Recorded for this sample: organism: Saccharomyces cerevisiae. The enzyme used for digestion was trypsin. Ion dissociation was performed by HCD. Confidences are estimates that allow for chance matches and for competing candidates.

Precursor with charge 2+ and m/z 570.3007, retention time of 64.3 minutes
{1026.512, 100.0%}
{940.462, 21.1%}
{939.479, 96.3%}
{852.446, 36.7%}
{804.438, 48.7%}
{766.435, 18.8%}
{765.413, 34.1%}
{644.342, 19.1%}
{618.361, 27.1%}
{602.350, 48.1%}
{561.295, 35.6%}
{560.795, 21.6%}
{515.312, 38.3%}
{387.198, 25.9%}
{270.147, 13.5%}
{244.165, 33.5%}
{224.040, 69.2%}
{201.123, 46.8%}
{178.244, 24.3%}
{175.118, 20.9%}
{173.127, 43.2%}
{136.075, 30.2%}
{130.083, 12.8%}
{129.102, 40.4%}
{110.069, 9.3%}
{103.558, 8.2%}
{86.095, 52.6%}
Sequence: ISSSYSPSALK
Estimated confidence: 0.99
Molecular formula: C50H82N12O18
Precursor error: -0.1 ppm
Explained intensity: 63%
Cleavages seen: 6 of 10
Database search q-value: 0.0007
Precursor neutral mass: 1138.587 Da
Order not shown by the fragments: P7-K11
Matched peaks:
| m/z | ion |
|---|---|
| 515.31 | y5 |
| 602.35 | y6 |
| 765.41 | y7 |
| 852.45 | y8 |
| 939.48 | y9 |
| 1026.51 | y10 |
| 201.12 | b2 |
| 129.10 | y1-H2O |
| 270.15 | b3-H2O |
| 173.13 | a2 |
| 561.30 | precursor-H2O 2+ |
| 86.10 | immonium L/I |
| 136.08 | immonium Y |